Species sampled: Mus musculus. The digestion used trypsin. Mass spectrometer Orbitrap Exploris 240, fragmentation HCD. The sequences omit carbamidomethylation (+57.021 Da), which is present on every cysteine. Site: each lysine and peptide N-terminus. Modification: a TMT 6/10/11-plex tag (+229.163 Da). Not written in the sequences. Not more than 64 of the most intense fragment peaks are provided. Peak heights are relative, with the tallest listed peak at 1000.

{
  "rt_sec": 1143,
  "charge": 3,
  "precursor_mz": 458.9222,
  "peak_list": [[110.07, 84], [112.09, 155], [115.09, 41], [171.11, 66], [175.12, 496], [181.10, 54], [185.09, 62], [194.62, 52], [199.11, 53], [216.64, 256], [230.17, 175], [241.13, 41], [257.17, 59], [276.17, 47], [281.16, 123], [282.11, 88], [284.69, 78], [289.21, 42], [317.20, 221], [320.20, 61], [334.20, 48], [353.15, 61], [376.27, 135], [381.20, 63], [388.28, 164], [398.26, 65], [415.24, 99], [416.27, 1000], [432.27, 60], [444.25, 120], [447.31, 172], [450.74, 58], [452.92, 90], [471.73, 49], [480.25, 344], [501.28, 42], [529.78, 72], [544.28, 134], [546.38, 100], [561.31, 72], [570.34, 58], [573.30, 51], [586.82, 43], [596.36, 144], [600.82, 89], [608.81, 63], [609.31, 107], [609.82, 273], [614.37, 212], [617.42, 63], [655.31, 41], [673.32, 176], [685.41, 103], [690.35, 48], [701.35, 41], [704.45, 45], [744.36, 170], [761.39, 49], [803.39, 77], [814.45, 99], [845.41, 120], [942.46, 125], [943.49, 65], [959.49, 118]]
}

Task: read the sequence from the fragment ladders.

The precursor, m/z 458.9222 with charge state 3+, has neutral mass 1373.745 Da.

y series, C-terminal end first, starting from the mass of water plus a proton (19.018):
y1 175.12: +156.10 = R
y3 432.27: +257.15 = a gap that fits R + T (order open)
y4 561.31: +129.04 = E
y5 690.35: +129.04 = E
y6 761.39: +71.04 = A
y8 959.49: +198.10 = a gap that fits P + T (order open)
From: last y ion; to: whole peptide (MH+); difference: 415.26 = a gap that fits W, or S + V, after taking off the terminal +229.16 (order open)

From a start of one proton (1.007), the b ions read from the N-terminal end:
b1 317.20: +316.19 = S with the terminal +229.16
b2 416.27: +99.07 = V
b4 614.37: +198.10 = a gap that fits P + T (order open)
b5 685.41: +71.04 = A
b6 814.45: +129.04 = E
b7 943.49: +129.04 = E
Mass difference, last b ion to MH+ minus H2O: 413.25 = a gap, left open

Combined: SV<198.10>AEE<257.15>R. These steps give only the mass of each gap.

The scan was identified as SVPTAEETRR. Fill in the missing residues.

The gap of 198.10 is PT, calculated 198.100.
The gap of 257.15 is TR, calculated 257.149.
The whole peptide comes to 1373.747 Da, against 1373.745 measured.

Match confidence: firm, 99%
Marked peaks:
immonium R-NH3: 112.09
internal-PT-CO: 171.11
y1: 175.12
internal-PT-H2O: 181.10
internal-PT: 199.11
y3 2+: 216.64
tag ion: 230.17
y4 2+: 281.16
a1: 289.21
b1: 317.20
y6 2+: 381.20
a2: 388.28
b2-H2O: 398.26
y3-NH3: 415.24
b2: 416.27
y3: 432.27
p-H2O 3+: 452.92
y8-NH3 2+: 471.73
y8 2+: 480.25
y9 2+: 529.78
y4-NH3: 544.28
y4: 561.31
b4-H2O: 596.36
b9 2+: 600.82
b4: 614.37
y5-NH3: 673.32
b5: 685.41
y5: 690.35
y6-NH3: 744.36
y6: 761.39
b6: 814.45
y7-NH3: 845.41
y8-NH3: 942.46
b7: 943.49
y8: 959.49